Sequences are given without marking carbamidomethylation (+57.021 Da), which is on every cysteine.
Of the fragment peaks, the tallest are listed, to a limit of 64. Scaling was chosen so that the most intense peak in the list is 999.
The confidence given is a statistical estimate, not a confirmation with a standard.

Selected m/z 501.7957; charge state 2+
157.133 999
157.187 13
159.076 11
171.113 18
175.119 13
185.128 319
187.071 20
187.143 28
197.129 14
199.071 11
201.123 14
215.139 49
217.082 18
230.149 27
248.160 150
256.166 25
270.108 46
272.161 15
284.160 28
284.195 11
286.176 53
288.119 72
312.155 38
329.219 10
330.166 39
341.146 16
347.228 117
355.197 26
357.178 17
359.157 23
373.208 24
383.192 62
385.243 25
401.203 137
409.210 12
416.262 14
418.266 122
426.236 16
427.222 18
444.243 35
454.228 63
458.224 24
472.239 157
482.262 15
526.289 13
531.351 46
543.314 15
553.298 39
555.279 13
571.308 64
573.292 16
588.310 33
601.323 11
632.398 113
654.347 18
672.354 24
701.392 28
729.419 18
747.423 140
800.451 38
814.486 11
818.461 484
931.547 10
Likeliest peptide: AIADTLAVTK [50%]; else ALADTLAVTK [50%]
The sequence fits with Ile and with Leu.
Matched peaks under the best match: 157.133: a2 | 818.461: y8 | 185.128: b2 | 472.239: b5 | 248.160: y2 | 747.423: y7 | 401.203: int. IADT | 418.266: y4 | 347.228: y3 | 632.398: y6 | 288.119: int. ADT | 454.228: b5-H2O | 286.176: int. TLA | 215.139: int. TL | 531.351: y5 | 270.108: int. ADT-H2O | 330.166: int. DTL | 800.451: y8-H2O | 312.155: int. DTL-H2O | 444.243: a5 | 187.143: int. TL-CO | 230.149: y2-H2O | 385.243: int. TLAV | 256.166: b3 | 187.071: int. AD | 729.419: y7-H2O | 217.082: int. DT | 171.113: int. AV | 272.161: int. AVT | 201.123: int. VT | 197.129: int. TL-H2O | 159.076: int. AD-CO | 199.071: int. DT-H2O | 284.195: int. LAV | 931.547: y9 | 329.219: y3-H2O

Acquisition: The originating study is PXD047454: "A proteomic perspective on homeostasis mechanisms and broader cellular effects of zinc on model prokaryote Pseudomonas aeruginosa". The sample was taken from Pseudomonas aeruginosa PAO1. Sample conditions: material: cells; medium: M9 minimal medium; time: 16 h (mid-log phase). Cleaved with trypsin. MS/MS acquired on Q Exactive.